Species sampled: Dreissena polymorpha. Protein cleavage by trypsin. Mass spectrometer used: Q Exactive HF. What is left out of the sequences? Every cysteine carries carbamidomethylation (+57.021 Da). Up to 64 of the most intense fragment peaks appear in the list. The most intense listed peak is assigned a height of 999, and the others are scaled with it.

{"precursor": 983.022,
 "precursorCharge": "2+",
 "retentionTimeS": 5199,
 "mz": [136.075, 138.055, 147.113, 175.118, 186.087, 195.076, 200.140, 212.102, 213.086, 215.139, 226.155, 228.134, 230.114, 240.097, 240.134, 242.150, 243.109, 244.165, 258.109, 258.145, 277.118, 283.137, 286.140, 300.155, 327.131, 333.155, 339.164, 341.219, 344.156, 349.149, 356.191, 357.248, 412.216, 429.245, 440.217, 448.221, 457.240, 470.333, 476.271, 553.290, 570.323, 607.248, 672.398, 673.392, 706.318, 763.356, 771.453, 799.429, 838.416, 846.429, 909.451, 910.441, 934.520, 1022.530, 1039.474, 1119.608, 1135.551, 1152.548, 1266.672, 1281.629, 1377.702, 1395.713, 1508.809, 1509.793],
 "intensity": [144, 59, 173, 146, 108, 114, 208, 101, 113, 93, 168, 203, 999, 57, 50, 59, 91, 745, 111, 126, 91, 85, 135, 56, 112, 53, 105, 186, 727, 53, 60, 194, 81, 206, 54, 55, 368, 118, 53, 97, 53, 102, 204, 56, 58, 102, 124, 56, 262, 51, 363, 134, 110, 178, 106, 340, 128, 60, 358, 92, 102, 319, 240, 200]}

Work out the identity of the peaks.
- 147.113: y1 +K
- 244.165: y2 +P
- 357.248: y3 +L
- 470.333: y4 +I
- 672.398: y6 +SD
- 771.453: y7 +V
- 934.520: y8 +Y
- 1119.608: y10 +GQ
- 1266.672: y11 +F
- 1395.713: y12 +E
- 1508.809: y13 +L
- 230.114: b2 +TQ
- 344.156: b3 +N
- 457.240: b4 +L
- 570.323: b5 +L
- 846.429: b7 +EF
- 226.155: y2-H2O
- 1377.702: y12-H2O
- 212.102: b2-H2O
- 213.086: b2-NH3
- 327.131: b3-NH3
- 440.217: b4-NH3
- 429.245: a4
- 186.087: internal GQ
- 200.140: internal NL-CO
- 228.134: internal NL
- 243.109: internal QN
- 277.118: internal EF
- 333.155: internal FGQ
- 341.219: internal NLL
- 349.149: internal GQY
- 356.191: internal QNL
- 448.221: internal GQYV
- 136.075: immonium Y

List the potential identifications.
TQNLLEFGQYVSDILPK
Probability: 99%

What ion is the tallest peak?
It is b2 at m/z 230.114: the first 2 residues (TQ), charge 1+.

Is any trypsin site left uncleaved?
No missed sites.

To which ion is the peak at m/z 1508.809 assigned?
The annotation at m/z 1508.809 is y13, which stands for the last 13 residues (LEFGQYVSDILPK), charge 1+.

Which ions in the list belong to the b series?
b2, b3, b4, b5 and b7.